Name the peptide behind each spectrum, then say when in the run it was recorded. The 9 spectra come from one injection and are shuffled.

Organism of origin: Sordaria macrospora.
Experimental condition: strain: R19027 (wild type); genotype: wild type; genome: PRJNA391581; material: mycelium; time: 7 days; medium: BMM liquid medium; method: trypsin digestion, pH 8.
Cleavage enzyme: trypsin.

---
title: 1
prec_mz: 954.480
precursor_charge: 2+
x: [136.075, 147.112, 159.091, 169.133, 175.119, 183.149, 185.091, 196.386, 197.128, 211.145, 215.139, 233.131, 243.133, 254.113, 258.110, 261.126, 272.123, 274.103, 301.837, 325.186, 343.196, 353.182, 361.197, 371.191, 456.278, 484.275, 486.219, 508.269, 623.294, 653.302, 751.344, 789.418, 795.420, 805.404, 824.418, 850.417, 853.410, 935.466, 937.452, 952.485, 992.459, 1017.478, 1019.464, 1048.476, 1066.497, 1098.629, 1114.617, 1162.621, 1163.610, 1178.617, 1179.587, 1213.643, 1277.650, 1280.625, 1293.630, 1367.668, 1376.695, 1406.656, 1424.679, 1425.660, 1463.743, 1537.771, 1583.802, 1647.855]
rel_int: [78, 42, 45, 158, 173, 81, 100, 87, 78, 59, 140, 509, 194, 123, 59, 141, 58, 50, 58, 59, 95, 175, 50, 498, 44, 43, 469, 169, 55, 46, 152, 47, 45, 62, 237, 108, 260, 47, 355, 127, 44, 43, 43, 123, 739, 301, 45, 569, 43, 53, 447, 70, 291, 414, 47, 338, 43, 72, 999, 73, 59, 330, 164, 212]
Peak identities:
175.119 → y1 +R
361.197 → y2 +W
508.269 → y3 +F
623.294 → y4 +D
751.344 → y5 +Q
850.417 → y6 +V
937.452 → y7 +S
1066.497 → y8 +E
1179.587 → y9 +I
1280.625 → y10 +T
1367.668 → y11 +S
1424.679 → y12 +G
1537.771 → y13 +L
243.133 → b2 +LE
371.191 → b3 +Q
484.275 → b4 +L
1048.476 → y8-H2O
1406.656 → y12-H2O
824.418 → y14-H2O²⁺
353.182 → b3-H2O
215.139 → a2
343.196 → a3
456.278 → a4
258.110 → internal EQ
159.091 → imm(W)
Best candidate: LEQLGSTIESVQDFWR - 0.99
Recorded at 82.2 min

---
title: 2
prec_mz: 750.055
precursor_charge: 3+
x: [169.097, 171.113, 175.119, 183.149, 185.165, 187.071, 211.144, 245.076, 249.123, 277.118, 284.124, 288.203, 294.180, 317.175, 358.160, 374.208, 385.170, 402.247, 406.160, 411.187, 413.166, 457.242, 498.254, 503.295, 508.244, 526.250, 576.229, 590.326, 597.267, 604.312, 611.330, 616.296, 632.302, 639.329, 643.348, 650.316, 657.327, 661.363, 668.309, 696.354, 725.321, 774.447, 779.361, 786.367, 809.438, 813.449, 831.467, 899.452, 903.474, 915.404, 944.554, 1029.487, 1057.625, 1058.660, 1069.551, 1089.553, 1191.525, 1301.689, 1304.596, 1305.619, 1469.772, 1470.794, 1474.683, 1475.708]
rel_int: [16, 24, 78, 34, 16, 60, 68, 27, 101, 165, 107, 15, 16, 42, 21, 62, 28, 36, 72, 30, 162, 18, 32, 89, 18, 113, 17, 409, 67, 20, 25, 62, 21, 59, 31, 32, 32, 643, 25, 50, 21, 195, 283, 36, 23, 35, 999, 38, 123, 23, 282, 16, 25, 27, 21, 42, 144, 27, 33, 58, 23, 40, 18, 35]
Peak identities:
175.119 → y1 +R
288.203 → y2 +L
402.247 → y3 +N
503.295 → y4 +T
590.326 → y5 +S
661.363 → y6 +A
774.447 → y7 +I
831.467 → y8 +G
944.554 → y9 +L
1057.625 → y10 +L
1301.689 → y12 +DE
277.118 → b2 +FE
406.160 → b3 +E
616.296 → b5 +PL
779.361 → b6 +Y
1191.525 → b10
1304.596 → b11 +L
643.348 → y6-H2O
813.449 → y8-H2O
249.123 → a2
169.097 → internal PA
171.113 → internal LG
183.149 → internal PL-CO
187.071 → internal AD
211.144 → internal PL
245.076 → internal DE
284.124 → internal PAD
358.160 → internal DEL
374.208 → internal PLY
413.166 → internal PADE
526.250 → internal PADEL
639.329 → internal PADELL
657.327 → internal PLYPAD
Best candidate: FEEPLYPADELLGIASTNLR - 0.99
Recorded at 98.2 min

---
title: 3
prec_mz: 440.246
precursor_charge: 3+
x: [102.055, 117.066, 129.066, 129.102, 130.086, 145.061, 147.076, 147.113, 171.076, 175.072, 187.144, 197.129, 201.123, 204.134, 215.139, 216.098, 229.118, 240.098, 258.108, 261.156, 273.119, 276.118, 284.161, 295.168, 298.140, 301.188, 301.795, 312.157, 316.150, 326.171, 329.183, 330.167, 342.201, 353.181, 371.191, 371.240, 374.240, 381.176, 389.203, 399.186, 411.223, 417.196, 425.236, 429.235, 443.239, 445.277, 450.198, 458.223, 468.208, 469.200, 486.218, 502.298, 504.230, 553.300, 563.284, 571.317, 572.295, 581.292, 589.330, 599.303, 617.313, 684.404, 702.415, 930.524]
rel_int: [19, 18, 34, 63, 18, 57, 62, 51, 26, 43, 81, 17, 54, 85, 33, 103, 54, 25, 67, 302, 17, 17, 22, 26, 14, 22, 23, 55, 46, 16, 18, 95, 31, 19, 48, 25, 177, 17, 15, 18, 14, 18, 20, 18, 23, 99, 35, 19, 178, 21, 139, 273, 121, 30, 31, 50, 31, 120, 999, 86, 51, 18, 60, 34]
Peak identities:
147.113 → y1 +K
204.134 → y2 +G
261.156 → y3 +G
374.240 → y4 +L
445.277 → y5 +A
502.298 → y6 +G
589.330 → y7 +S
295.168 → y7²⁺
702.415 → y8 +I
930.524 → y10 +DL
175.072 → b2 +SS
276.118 → b3 +T
389.203 → b4 +I
504.230 → b5 +D
617.313 → b6 +L
129.102 → y1-H2O
130.086 → y1-NH3
571.317 → y7-H2O
684.404 → y8-H2O
258.108 → b3-H2O
371.191 → b4-H2O
486.218 → b5-H2O
599.303 → b6-H2O
147.076 → a2
117.066 → internal SG-CO
129.066 → internal GA
145.061 → internal SG
187.144 → internal TI-CO
197.129 → internal TI-H2O
201.123 → internal IS
215.139 → internal TI
216.098 → internal SGA
229.118 → internal ID
312.157 → internal TID-H2O
329.183 → internal ISGA
330.167 → internal TID
342.201 → internal IDL
417.196 → internal STID
429.235 → internal DLIS
Best candidate: SSTIDLISGALGGK - 0.99
Recorded at 66.4 min

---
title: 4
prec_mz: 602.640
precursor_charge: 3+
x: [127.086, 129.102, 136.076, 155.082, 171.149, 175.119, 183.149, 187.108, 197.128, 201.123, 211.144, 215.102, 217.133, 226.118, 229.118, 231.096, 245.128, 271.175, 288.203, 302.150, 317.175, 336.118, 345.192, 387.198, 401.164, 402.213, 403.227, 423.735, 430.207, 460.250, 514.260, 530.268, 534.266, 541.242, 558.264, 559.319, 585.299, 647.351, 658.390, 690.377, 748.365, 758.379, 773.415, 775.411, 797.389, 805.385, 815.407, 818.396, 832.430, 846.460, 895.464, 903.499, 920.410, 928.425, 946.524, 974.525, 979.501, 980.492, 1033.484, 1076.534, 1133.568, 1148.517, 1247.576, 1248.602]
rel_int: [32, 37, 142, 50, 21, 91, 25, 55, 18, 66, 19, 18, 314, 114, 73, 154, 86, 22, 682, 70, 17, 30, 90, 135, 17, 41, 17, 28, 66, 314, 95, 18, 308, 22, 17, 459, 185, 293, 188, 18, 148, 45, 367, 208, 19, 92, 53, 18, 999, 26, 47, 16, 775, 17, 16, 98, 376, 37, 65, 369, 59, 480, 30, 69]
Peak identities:
175.119 → y1 +R
288.203 → y2 +L
403.227 → y3 +D
460.250 → y4 +G
559.319 → y5 +V
658.390 → y6 +V
773.415 → y7 +D
514.260 → b4
585.299 → b5 +A
748.365 → b6 +Y
805.385 → b7 +G
920.410 → b8 +D
1033.484 → b9 +I
1148.517 → b10 +D
1247.576 → b11 +V
271.175 → y2-NH3
187.108 → internal DV-CO
201.123 → internal DI-CO
215.102 → internal DV
229.118 → internal DI
336.118 → internal YGD
401.164 → internal GDID
136.076 → imm(Y)
Best candidate: DRIEAYGDIDVVGDLR - 0.99
Recorded at 61.7 min

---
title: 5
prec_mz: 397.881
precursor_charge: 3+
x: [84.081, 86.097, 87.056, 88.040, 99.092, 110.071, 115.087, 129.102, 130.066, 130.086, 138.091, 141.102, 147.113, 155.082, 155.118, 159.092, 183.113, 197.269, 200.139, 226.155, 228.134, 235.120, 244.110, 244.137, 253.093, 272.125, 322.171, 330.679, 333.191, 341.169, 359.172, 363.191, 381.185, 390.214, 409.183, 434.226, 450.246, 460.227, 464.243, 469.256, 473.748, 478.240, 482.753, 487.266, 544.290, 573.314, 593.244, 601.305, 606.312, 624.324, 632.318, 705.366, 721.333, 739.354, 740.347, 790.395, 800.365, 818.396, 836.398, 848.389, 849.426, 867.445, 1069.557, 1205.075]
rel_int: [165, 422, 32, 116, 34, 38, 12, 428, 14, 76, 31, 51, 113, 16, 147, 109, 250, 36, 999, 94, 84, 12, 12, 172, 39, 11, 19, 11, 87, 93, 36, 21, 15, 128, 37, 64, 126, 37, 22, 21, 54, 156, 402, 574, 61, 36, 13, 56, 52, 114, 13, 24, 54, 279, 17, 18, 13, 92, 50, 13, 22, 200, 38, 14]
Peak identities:
147.113 → y1 +K
333.191 → y2 +W
390.214 → y3 +G
487.266 → y4 +P
244.137 → y4²⁺
624.324 → y5 +H
739.354 → y6 +D
867.445 → y7 +K
434.226 → y7²⁺
482.753 → y8²⁺ +P
322.171 → y8³⁺
228.134 → b2 +NL
705.366 → b6
129.102 → y1-H2O
130.086 → y1-NH3
469.256 → y4-H2O
473.748 → y8-H2O²⁺
87.056 → a1
200.139 → a2
155.082 → internal PG
226.155 → internal PK
235.120 → internal HP
244.110 → internal GW
253.093 → internal DH
381.185 → internal KDH
478.240 → internal PKDH
632.318 → internal PKDHPG
84.081 → imm(K-NH3)
86.097 → imm(L/I)
88.040 → imm(D)
110.071 → imm(H)
159.092 → imm(W)
Best candidate: NLPKDHPGWK - 0.99
Recorded at 8.0 min

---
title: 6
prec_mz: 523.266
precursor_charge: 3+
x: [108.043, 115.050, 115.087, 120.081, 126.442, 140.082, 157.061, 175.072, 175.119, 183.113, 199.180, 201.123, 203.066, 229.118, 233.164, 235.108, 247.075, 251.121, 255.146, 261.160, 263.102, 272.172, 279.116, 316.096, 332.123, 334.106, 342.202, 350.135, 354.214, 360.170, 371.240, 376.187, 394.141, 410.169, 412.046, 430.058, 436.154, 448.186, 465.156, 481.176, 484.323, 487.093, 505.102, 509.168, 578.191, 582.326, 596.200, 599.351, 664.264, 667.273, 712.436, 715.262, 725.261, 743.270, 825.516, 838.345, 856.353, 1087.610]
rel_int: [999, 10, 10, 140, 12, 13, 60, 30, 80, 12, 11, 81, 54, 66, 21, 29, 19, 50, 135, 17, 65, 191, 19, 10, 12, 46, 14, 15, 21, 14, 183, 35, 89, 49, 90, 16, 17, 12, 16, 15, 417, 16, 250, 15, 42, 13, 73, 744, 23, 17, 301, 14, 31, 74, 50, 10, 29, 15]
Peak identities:
175.119 → y1 +R
272.172 → y2 +P
371.240 → y3 +V
484.323 → y4 +I
599.351 → y5 +D
712.436 → y6 +I
825.516 → y7 +L
1087.610 → y9 +DF
203.066 → b2 +SD
334.106 → b3 +M
481.176 → b4 +F
596.200 → b5 +D
743.270 → b6 +F
856.353 → b7 +L
255.146 → y2-NH3
354.214 → y3-NH3
582.326 → y5-NH3
316.096 → b3-H2O
578.191 → b5-H2O
725.261 → b6-H2O
838.345 → b7-H2O
175.072 → a2
201.123 → internal ID-CO
229.118 → internal ID
233.164 → internal FL-CO
235.108 → internal FD-CO
247.075 → internal DM
251.121 → internal MF-CO
261.160 → internal FL
263.102 → internal FD
279.116 → internal MF
342.202 → internal LID
376.187 → internal DFL
394.141 → internal DMF
410.169 → internal FDF
509.168 → internal DMFD
120.081 → imm(F)
Best candidate: SDMFDFLIDIVPR - 0.99
Recorded at 117.6 min

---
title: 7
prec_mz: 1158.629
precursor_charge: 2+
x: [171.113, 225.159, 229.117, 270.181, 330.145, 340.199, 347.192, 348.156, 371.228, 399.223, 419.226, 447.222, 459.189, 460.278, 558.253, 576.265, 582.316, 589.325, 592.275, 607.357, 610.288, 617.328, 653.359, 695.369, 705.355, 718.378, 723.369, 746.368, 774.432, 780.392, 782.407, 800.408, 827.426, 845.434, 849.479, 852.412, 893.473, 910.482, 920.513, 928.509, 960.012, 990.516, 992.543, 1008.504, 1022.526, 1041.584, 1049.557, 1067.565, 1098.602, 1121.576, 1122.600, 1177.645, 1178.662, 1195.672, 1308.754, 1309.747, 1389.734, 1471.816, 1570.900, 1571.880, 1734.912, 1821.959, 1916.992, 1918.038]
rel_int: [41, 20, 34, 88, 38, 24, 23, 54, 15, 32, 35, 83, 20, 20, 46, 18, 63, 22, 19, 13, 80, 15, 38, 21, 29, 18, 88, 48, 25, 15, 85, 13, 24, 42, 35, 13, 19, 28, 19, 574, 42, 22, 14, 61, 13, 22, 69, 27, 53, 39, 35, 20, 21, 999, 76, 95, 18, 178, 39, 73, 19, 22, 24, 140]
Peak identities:
347.192 → y3 +AEK
460.278 → y4 +I
589.325 → y5 +E
774.432 → y7 +GK
928.509 → y9 +PG
1041.584 → y10 +I
1098.602 → y11 +G
1195.672 → y12 +P
1308.754 → y13 +L
1471.816 → y14 +Y
1570.900 → y15 +V
1918.038 → y18 +PSY
171.113 → b2 +GL
270.181 → b3 +V
399.223 → b4 +E
746.368 → b7 +PSY
845.434 → b8 +V
1008.504 → b9 +Y
1121.576 → b10 +L
910.482 → y9-H2O
1177.645 → y12-H2O
1178.662 → y12-NH3
827.426 → b8-H2O
371.228 → a4
718.378 → a7
229.117 → internal VE
330.145 → internal PSY-H2O
340.199 → internal PGGK
348.156 → internal PSY
447.222 → internal PSYV
610.288 → internal PSYVY
723.369 → internal PSYVYL
1309.747 → y13 13C
Best candidate: GLVEPSYVYLPGIPGGKEIAEK - 0.99
Recorded at 69.2 min

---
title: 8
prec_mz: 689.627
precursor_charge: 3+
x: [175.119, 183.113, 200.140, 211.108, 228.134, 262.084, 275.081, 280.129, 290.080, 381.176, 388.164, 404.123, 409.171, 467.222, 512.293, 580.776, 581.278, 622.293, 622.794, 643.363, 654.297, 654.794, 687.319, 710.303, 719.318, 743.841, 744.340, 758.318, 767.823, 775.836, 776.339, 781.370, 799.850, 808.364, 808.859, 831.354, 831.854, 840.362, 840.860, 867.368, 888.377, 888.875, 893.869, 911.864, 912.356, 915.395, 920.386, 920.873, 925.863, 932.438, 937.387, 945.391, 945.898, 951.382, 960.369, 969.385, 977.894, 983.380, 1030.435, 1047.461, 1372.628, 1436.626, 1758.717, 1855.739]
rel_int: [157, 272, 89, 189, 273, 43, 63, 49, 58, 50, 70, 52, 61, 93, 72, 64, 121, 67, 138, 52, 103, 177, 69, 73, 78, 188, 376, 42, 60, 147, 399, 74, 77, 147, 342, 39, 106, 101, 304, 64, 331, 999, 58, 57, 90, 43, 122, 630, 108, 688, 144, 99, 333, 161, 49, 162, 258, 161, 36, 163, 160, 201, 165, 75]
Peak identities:
175.119 → y1 +R
643.363 → y5
932.438 → y7 +C[+57.0215]E
1047.461 → y8 +D
580.776 → y9²⁺ +L
654.297 → y10²⁺ +M[+15.9949]
1436.626 → y11 +E
775.836 → y12²⁺ +N
840.362 → y13²⁺ +E
920.386 → y14²⁺ +C[+57.0215]
228.134 → b2 +LN
388.164 → b3 +C[+57.0215]
512.293 → y4-NH3
1030.435 → y8-NH3
622.293 → y10-CH4SO²⁺
1372.628 → y11-CH4SO
710.303 → y11-NH3²⁺
743.841 → y12-CH4SO²⁺
808.364 → y13-CH4SO²⁺
831.354 → y13-H2O²⁺
831.854 → y13-NH3²⁺
888.377 → y14-CH4SO²⁺
911.864 → y14-NH3²⁺
211.108 → b2-NH3
200.140 → a2
404.123 → internal NC[+57.0215]E
Best candidate: LNC[+57.0215]ENEM[+15.9949]LDC[+57.0215]ENPTRR - 0.99
Recorded at 24.9 min

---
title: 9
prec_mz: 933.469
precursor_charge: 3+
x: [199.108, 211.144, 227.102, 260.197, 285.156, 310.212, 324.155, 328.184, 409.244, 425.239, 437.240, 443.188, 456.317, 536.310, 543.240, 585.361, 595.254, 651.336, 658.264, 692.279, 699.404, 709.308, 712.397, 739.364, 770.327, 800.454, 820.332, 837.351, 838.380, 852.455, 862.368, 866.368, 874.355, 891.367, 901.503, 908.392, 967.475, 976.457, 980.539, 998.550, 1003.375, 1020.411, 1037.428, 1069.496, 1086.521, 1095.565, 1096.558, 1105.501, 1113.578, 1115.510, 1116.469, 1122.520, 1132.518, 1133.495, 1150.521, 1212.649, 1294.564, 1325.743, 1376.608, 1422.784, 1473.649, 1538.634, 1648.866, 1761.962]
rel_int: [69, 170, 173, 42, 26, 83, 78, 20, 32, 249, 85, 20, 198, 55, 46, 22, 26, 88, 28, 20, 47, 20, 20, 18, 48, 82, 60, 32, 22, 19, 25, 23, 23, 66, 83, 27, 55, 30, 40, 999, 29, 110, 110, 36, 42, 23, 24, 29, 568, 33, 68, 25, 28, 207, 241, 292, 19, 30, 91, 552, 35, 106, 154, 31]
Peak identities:
260.197 → y2 +LK
456.317 → y4 +PV
585.361 → y5 +E
699.404 → y6 +N
800.454 → y7 +T
901.503 → y8 +T
998.550 → y9 +P
1113.578 → y10 +D
1212.649 → y11 +V
1325.743 → y12 +L
1422.784 → y13 +P
1648.866 → y15 +PE
1761.962 → y16 +I
285.156 → b3 +GNL
595.254 → b5 +YM[+15.9949]
837.351 → b7 +NQ
908.392 → b8 +A
1037.428 → b9 +E
1150.521 → b10 +I
1376.608 → b12 +PE
980.539 → y9-H2O
1095.565 → y10-H2O
1096.558 → y10-NH3
820.332 → b7-NH3
891.367 → b8-NH3
1020.411 → b9-NH3
1086.521 → b10-CH4SO
1132.518 → b10-H2O
1133.495 → b10-NH3
1122.520 → a10
199.108 → internal PT
211.144 → internal IP
227.102 → internal PE
310.212 → internal PLV
324.155 → internal PEP
328.184 → internal LVD
425.239 → internal PLVD
437.240 → internal IPEP
443.188 → internal NQAE
536.310 → internal PEPLV
543.240 → internal PTTNE
651.336 → internal PEPLVD
Best candidate: GNLYM[+15.9949]NQAEIPEPLVDPTTNEPVLK - 0.99
Recorded at 76.0 min